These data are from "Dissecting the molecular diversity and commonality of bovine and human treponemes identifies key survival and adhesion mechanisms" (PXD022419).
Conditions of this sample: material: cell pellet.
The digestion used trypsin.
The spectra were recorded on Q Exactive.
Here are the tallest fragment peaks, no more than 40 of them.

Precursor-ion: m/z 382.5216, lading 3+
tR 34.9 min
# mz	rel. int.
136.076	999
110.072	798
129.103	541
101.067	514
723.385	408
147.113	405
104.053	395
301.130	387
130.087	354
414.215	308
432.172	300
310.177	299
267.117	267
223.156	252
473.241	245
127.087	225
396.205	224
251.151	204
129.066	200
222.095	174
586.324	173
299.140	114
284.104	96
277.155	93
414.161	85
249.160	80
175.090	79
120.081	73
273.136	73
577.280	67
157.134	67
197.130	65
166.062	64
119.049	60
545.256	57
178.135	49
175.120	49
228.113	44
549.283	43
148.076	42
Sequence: GAMYHIYYK (prob. 99%)
Mods: none
Formula: C55H76N12O13S
Bond coverage: 6 of 8
Protein match: Valine--tRNA ligase (valS, A0A0B7H1N8)
Residues: 204-212
Precursor neutral mass: 1144.543 Da
Labelled peaks: 136.076 immonium Y; 110.072 immonium H; 129.103 y(1)-H2O+; 723.385 y(5)+; 147.113 y(1)+; 104.053 immonium M; 301.130 int. YH; 130.087 y(1)-NH3+; 414.215 int. YHI; 432.172 int. MYH; 310.177 y(2)+; 223.156 int. HI-CO; 473.241 y(3)+; 251.151 int. HI; 129.066 b(2)+; 586.324 y(4)+; 277.155 int. IY; 249.160 int. IY-CO; 273.136 int. YH-CO; 577.280 int. YHIY; 545.256 int. MYHI